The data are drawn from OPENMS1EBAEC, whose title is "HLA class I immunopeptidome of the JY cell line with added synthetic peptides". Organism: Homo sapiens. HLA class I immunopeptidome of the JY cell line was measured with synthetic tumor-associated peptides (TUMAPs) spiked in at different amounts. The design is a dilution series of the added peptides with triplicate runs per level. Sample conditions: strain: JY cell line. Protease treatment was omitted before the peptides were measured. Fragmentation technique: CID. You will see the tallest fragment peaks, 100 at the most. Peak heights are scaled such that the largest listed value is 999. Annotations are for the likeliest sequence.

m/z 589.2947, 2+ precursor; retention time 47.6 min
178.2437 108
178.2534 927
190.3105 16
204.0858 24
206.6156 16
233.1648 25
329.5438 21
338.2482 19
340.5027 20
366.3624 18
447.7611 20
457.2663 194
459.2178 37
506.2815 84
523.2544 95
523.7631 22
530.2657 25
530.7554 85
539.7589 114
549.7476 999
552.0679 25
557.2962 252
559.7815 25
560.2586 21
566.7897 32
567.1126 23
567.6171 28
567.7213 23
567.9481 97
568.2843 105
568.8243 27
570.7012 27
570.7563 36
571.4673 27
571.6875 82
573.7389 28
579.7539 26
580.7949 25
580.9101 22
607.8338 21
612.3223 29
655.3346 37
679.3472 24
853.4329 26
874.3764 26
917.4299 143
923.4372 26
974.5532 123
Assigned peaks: y5 655.33; y7 +FD 917.43; y7²⁺ 459.22; b4 523.25; b7 +RPM[+15.9949] 923.44; b8²⁺ +H 530.76; y7-CH4SO 853.43; a2 233.16; precursor-CH4SO²⁺ 557.30
Candidate sequences:
1. FLFDRPM[+15.9949]HV (0.90)
Modified residues: oxidation on M7
Calculated mass: 1176.5750 Da
Precursor mass error: -0.1 ppm
Organism: Homo sapiens
Observed mass: 1176.575 Da
Order not fixed by the main ion series: F1-L2, F3-D4, R5-M7